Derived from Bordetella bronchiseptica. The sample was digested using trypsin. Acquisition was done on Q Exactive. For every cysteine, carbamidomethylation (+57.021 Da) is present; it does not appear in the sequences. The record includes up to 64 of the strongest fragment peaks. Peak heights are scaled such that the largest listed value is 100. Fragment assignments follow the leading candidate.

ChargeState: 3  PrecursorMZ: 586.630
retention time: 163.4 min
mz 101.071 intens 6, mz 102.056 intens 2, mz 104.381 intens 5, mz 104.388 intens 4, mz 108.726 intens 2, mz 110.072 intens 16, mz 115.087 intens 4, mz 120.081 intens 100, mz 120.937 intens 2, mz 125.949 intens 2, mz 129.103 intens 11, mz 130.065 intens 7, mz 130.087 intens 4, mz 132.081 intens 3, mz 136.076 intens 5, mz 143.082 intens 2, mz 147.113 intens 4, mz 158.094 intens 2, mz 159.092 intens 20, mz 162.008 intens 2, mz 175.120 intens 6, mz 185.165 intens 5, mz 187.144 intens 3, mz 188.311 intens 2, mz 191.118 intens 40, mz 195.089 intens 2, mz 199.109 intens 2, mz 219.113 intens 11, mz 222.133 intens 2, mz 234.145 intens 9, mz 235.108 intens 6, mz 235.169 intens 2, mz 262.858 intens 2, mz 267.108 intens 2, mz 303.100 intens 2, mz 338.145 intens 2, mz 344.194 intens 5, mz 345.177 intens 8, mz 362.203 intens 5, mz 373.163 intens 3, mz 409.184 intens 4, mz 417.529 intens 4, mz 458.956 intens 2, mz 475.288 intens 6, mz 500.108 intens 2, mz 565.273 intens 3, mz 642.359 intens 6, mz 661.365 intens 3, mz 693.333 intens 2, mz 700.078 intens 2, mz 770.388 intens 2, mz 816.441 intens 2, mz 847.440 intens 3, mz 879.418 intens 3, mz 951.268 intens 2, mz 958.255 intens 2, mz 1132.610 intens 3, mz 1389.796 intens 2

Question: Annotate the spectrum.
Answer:
- y1+, 147.113
- y2+, 234.145
- y3+, 362.203
- y4+, 475.288
- y5+, 661.365
- y6+, 847.440
- y13++, 770.388
- b2+, 219.113
- y1-H2O+, 129.103
- y1-NH3+, 130.087
- y3-H2O+, 344.194
- y3-NH3+, 345.177
- a2+, 191.118
- int. AA-CO, 115.087
- int. AA, 143.082
- int. HG, 195.089
- int. EH, 267.108
- int. AEH, 338.145
- int. WW, 373.163
- int. AAEH, 409.184
- immonium Q, 101.071
- immonium E, 102.056
- immonium H, 110.072
- immonium F, 120.081
- immonium W, 159.092

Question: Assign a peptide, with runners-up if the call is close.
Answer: AFAAEHGVQWWLQSK (almost certain)